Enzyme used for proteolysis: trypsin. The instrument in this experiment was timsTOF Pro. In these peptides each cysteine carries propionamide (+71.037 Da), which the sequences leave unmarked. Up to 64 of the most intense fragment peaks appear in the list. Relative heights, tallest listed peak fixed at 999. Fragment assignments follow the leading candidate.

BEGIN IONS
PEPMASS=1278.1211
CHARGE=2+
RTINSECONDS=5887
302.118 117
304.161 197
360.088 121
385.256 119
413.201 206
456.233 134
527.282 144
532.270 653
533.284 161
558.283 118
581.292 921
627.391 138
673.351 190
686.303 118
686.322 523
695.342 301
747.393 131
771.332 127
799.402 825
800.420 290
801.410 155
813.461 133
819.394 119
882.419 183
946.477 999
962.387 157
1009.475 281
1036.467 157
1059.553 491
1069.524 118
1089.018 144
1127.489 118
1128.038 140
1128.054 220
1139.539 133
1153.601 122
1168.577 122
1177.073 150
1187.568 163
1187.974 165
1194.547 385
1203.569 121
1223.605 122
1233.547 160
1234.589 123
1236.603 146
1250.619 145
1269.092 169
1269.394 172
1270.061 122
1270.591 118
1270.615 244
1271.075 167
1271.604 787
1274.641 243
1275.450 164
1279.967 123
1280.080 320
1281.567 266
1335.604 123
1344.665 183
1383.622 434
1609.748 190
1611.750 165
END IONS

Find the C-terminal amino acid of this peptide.
Arginine, R.

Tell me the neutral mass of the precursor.
The m/z less the proton mass (1.00728), all multiplied by 2, is 2554.228 Da.

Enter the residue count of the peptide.
Residue count: 21.

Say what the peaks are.
b8 at 946.477, b7 at 799.402, y4 at 532.270, b6 at 686.322, b9 at 1059.553, y9 at 1194.547, y5 at 695.342, y7 at 1009.475, y10 at 1281.567, b11 at 1274.641, b4 at 413.201, y2 at 304.161, y13 at 1609.748, b12-17 at 1344.665, parent-18^2 at 1269.092, y19^2 at 1177.073, y20^2 at 1234.589, y19-17^2 at 1168.577

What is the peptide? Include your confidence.
SDPLCVLFLNTSGQQWYEVER
Reliability: 99%

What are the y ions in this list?
y2, y4, y5, y7, y9, y10, y13, y19 and y20.

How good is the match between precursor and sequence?
m/z (calc) = 1278.1154; error = +4.5 ppm.

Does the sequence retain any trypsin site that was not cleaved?
No missed sites.